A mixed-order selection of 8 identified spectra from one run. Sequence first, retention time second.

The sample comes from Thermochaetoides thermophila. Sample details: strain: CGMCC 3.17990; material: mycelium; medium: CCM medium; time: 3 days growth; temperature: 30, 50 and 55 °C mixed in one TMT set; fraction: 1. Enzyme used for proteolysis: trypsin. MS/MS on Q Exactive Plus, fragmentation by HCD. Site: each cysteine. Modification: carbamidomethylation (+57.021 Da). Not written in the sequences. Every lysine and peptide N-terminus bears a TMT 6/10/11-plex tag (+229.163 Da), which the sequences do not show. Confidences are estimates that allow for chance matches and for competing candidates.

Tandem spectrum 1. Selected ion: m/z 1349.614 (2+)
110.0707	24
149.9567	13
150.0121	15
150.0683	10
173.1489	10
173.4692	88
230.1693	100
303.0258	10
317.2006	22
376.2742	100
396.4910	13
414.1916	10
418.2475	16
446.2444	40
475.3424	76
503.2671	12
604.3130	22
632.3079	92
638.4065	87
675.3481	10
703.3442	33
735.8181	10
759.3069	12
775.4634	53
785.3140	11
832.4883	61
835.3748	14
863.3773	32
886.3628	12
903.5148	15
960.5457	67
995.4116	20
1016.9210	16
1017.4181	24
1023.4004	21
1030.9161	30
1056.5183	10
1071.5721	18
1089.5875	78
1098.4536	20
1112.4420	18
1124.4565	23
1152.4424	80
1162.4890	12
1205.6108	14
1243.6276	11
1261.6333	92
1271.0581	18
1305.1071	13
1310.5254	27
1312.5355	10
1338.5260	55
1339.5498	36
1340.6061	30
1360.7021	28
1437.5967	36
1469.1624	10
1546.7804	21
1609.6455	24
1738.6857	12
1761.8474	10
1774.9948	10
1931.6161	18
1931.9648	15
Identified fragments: {"376.2742": "y1 +K", "475.3424": "y2 +V", "638.4065": "y3 +Y", "775.4634": "y4 +H", "832.4883": "y5 +G", "903.5148": "y6 +A", "960.5457": "y7 +G", "1089.5875": "y8 +E", "1261.6333": "y10 +GD", "1360.7021": "y11 +V", "1546.7804": "y12 +W", "317.2006": "b1 +S", "446.2444": "b2 +E", "503.2671": "b3 +G", "632.3079": "b4 +E", "703.3442": "b5 +A", "863.3773": "b6 +C", "1023.4004": "b7 +C", "1152.4424": "b8 +E", "1338.5260": "b9 +W", "1437.5967": "b10 +V", "1609.6455": "b12 +GD", "1738.6857": "b13 +E", "1030.9161": "b17++", "1112.4420": "b18++ +Y", "1071.5721": "y8-H2O", "1243.6276": "y10-H2O", "418.2475": "a2", "604.3130": "a4", "675.3481": "a5", "835.3748": "a6", "995.4116": "a7", "1124.4565": "a8", "1310.5254": "a9", "1340.6061": "precursor-H2O++", "110.0707": "H immonium", "230.1693": "whole tag"}
What it could be: {"SEGEACCEWVGDEGAGHYVK": "99%"}
RT (min): 18.5

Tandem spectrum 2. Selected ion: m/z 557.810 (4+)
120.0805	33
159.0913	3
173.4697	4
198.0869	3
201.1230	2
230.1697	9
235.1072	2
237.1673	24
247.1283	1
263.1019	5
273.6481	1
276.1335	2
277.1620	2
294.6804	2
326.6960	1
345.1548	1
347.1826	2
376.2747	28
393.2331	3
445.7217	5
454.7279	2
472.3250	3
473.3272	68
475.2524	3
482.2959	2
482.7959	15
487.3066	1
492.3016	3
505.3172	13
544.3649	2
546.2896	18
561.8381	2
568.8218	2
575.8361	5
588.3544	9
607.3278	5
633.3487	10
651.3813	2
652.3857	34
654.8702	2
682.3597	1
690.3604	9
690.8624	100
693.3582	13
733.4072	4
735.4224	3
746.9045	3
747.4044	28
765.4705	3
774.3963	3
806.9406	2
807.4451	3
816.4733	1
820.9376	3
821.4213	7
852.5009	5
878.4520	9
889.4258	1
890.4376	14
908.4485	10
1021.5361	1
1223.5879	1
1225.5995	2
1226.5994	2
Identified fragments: {"376.2747": "y1 +K", "473.3272": "y2 +P", "237.1673": "y2++", "588.3544": "y3 +D", "294.6804": "y3++", "735.4224": "y4 +F", "393.2331": "b1 +Y", "492.3016": "b2 +V", "607.3278": "b3 +D", "482.7959": "b4++ +K", "575.8361": "b5++ +W", "633.3487": "b6++ +D", "690.8624": "b7++ +D", "747.4044": "b8++ +L", "820.9376": "b9++ +F", "878.4520": "b10++ +D", "235.1072": "int(FD-CO)", "263.1019": "int(FD)", "774.3963": "int(DKWD)", "120.0805": "F immonium", "159.0913": "W immonium", "230.1697": "whole tag"}
What it could be: {"YVDKWDDLFDPK": "99%"}
Probably co-isolated: NMAFQSIFEK [z=3] - b2 475.2524, y2 505.3172, b3 546.2896, y3 652.3857, b4 693.3582, y4 765.4705, b5 821.4213, y5 852.5009, b6 908.4485, b7 1021.5361
RT (min): 30.8

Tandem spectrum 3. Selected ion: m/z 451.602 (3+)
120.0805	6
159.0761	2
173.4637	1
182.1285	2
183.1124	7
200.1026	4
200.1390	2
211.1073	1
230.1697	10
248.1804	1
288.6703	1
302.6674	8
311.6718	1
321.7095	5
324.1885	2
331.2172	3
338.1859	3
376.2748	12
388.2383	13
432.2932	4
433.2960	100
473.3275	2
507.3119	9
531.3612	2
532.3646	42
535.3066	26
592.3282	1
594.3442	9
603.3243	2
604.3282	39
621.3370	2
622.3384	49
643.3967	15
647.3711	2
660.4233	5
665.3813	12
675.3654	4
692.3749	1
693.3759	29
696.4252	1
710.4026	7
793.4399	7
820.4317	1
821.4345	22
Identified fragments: {"376.2748": "y1 +K", "433.2960": "y2 +G", "532.3646": "y3 +V", "660.4233": "y4 +Q", "331.2172": "b1 +T", "388.2383": "b2 +G", "535.3066": "b3 +F", "622.3384": "b4 +S", "693.3759": "b5 +A", "821.4345": "b6 +Q", "643.3967": "y4-NH3", "604.3282": "b4-H2O", "675.3654": "b5-H2O", "507.3119": "a3", "594.3442": "a4", "665.3813": "a5", "793.4399": "a6", "159.0761": "int(SA)", "200.1026": "int(AQ)", "120.0805": "F immonium", "230.1697": "whole tag"}
What it could be: {"TGFSAQVGK": "99%"}
RT (min): 16.5

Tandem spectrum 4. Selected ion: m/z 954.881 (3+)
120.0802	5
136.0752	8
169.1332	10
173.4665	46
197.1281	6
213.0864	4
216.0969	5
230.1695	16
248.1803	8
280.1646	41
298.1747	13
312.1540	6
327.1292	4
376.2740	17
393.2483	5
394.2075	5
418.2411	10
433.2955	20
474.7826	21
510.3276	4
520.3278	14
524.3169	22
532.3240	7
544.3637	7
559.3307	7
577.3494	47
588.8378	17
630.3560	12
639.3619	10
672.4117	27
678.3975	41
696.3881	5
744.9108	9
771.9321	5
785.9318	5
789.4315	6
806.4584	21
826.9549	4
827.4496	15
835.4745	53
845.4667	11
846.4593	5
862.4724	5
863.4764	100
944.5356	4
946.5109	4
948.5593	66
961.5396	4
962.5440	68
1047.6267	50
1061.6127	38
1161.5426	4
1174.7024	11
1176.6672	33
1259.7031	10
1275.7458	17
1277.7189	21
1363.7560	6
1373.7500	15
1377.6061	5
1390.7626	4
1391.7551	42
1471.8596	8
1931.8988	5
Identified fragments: {"376.2740": "y1 +K", "433.2955": "y2 +G", "520.3278": "y3 +S", "577.3494": "y4 +G", "678.3975": "y5 +T", "806.4584": "y6 +Q", "863.4764": "y7 +G", "962.5440": "y8 +V", "1061.6127": "y9 +V", "1174.7024": "y10 +I", "1275.7458": "y11 +T", "1471.8596": "y13 +PV", "559.3307": "b3 +ESL", "672.4117": "b4 +L", "835.4745": "b5 +Y", "948.5593": "b6 +L", "1047.6267": "b7 +V", "1176.6672": "b8 +E", "1277.7189": "b9 +T", "1391.7551": "b10 +N", "789.4315": "y6-NH3", "845.4667": "y7-H2O", "944.5356": "y8-H2O", "1259.7031": "b9-H2O", "1373.7500": "b10-H2O", "1363.7560": "a10", "169.1332": "int(PV-CO)", "197.1281": "int(PV)", "216.0969": "int(TN)", "280.1646": "int(PVT-H2O)", "298.1747": "int(PVT)", "510.3276": "int(PVTIV)", "136.0752": "Y immonium", "230.1695": "whole tag"}
What it could be: {"ESLLYLVETNPVTIVVGQTGSGK": "99%"}
RT (min): 35.8

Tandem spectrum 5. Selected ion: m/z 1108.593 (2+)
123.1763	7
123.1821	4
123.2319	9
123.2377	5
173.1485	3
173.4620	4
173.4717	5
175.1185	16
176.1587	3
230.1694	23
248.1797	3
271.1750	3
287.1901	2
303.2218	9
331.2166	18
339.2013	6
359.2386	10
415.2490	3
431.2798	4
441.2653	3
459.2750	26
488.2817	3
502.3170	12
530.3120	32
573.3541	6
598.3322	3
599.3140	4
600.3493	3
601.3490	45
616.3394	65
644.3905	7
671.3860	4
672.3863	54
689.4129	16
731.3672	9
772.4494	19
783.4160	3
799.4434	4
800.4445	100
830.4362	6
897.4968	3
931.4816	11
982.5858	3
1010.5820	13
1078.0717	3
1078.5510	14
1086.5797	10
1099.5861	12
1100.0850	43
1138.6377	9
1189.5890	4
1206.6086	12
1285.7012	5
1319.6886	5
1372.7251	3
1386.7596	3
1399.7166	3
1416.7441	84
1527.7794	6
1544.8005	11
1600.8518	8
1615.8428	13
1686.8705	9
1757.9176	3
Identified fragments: {"175.1185": "y1 +R", "359.2386": "y3 +AL", "488.2817": "y4 +E", "616.3394": "y5 +Q", "731.3672": "y6 +D", "830.4362": "y7 +V", "931.4816": "y8 +T", "1078.5510": "y9 +F", "1206.6086": "y10 +Q", "1319.6886": "y11 +I", "1416.7441": "y12 +P", "1544.8005": "y13 +Q", "1615.8428": "y14 +A", "1686.8705": "y15 +A", "1757.9176": "y16 +A", "331.2166": "b1 +T", "459.2750": "b2 +Q", "530.3120": "b3 +A", "601.3490": "b4 +A", "672.3863": "b5 +A", "800.4445": "b6 +Q", "897.4968": "b7 +P", "1010.5820": "b8 +I", "1138.6377": "b9 +Q", "1285.7012": "b10 +F", "1386.7596": "b11 +T", "1600.8518": "b13 +VD", "271.1750": "y2-NH3", "598.3322": "y5-H2O", "599.3140": "y5-NH3", "1189.5890": "y10-NH3", "1399.7166": "y12-NH3", "1527.7794": "y13-NH3", "441.2653": "b2-H2O", "783.4160": "b6-NH3", "303.2218": "a1", "431.2798": "a2", "502.3170": "a3", "573.3541": "a4", "644.3905": "a5", "772.4494": "a6", "982.5858": "a8", "1099.5861": "precursor-H2O++", "1100.0850": "precursor-NH3++", "339.2013": "int(QPI)", "230.1694": "whole tag"}
What it could be: {"TQAAAQPIQFTVDQEALR": "99%"}
RT (min): 24.2

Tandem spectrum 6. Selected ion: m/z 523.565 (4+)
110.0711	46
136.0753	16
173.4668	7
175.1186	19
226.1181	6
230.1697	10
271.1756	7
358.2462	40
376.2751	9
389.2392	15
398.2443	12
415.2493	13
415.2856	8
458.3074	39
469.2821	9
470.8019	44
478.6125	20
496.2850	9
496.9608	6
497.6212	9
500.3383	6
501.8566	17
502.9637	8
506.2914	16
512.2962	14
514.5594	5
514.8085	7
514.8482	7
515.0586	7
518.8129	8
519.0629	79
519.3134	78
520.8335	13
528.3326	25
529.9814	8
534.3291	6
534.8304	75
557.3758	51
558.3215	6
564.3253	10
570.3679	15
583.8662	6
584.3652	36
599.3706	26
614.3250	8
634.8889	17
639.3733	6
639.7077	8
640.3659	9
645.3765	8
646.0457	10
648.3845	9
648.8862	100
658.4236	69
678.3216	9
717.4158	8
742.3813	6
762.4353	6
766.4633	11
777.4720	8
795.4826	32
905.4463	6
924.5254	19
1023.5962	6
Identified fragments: {"175.1186": "y1 +R", "458.3074": "y4 +GIL", "557.3758": "y5 +V", "658.4236": "y6 +T", "795.4826": "y7 +H", "398.2443": "y7++", "924.5254": "y8 +E", "1023.5962": "y9 +V", "512.2962": "y9++", "358.2462": "b3++ +AGK", "470.8019": "b5++ +PQ", "534.8304": "b6++ +Q", "584.3652": "b7++ +V", "648.8862": "b8++ +E", "717.4158": "b9++ +H", "478.6125": "b9+++", "564.3253": "b12+++ +TVG", "271.1756": "y2-NH3", "777.4720": "y7-H2O", "389.2392": "y7-H2O++", "519.0629": "precursor-H2O++++", "519.3134": "precursor-NH3++++", "226.1181": "int(PQ)", "415.2856": "int(GK)", "110.0711": "H immonium", "230.1697": "whole tag"}
What it could be: {"AGKPQQVEHTVGILR": "99%"}
RT (min): 15.0

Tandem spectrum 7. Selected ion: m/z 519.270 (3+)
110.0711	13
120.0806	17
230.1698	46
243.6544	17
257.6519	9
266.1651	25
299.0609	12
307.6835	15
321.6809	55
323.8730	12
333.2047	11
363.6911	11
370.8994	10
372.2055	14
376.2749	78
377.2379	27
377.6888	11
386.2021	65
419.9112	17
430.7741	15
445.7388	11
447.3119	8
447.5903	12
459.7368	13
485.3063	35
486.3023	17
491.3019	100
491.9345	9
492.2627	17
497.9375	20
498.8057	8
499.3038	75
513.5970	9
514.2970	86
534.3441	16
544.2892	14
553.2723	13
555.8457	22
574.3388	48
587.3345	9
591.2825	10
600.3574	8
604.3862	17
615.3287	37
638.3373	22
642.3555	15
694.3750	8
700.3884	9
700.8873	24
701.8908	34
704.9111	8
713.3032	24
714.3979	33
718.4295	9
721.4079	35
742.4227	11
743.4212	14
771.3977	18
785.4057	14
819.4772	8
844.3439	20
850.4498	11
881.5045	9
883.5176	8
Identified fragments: {"376.2749": "y1 +K", "491.3019": "y2 +D", "638.3373": "y3 +M(ox)", "785.4057": "y4 +F", "377.2379": "b1 +F", "514.2970": "b2 +H", "257.6519": "b2++", "642.3555": "b3 +Q", "321.6809": "b3++", "771.3977": "b4 +E", "386.2021": "b4++", "459.7368": "b5++ +F", "574.3388": "y3-CH4SO", "721.4079": "y4-CH4SO", "850.4498": "y5-CH4SO", "377.6888": "b4-NH3++", "486.3023": "a2", "497.9375": "precursor-CH4SO+++", "513.5970": "precursor-NH3+++", "110.0711": "H immonium", "120.0806": "F immonium", "230.1698": "whole tag"}
What it could be: {"FHQEFM(ox)DK": "99%"}
RT (min): 14.7

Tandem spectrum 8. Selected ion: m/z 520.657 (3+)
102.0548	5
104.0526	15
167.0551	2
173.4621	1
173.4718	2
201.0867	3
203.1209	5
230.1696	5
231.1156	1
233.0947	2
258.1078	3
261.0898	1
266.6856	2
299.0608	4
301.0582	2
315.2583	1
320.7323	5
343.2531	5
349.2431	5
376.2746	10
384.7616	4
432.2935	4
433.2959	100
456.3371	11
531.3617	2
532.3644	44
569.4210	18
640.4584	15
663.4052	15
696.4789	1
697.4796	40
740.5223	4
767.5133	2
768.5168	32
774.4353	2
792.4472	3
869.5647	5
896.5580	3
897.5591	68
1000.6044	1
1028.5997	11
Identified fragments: {"376.2746": "y1 +K", "433.2959": "y2 +G", "532.3644": "y3 +V", "266.6856": "y3++", "663.4052": "y4 +M", "792.4472": "y5 +E", "343.2531": "b1 +L", "456.3371": "b2 +I", "569.4210": "b3 +I", "640.4584": "b4 +A", "697.4796": "b5 +G", "768.5168": "b6 +A", "897.5591": "b7 +E", "1028.5997": "b8 +M", "774.4353": "y5-H2O", "315.2583": "a1", "740.5223": "a6", "869.5647": "a7", "1000.6044": "a8", "201.0867": "int(AE)", "203.1209": "int(MV-CO)", "231.1156": "int(MV)", "233.0947": "int(EM-CO)", "258.1078": "int(GAE)", "261.0898": "int(EM)", "102.0548": "E immonium", "104.0526": "M immonium", "230.1696": "whole tag"}
What it could be: {"LIIAGAEMVGK": "99%"}
RT (min): 29.7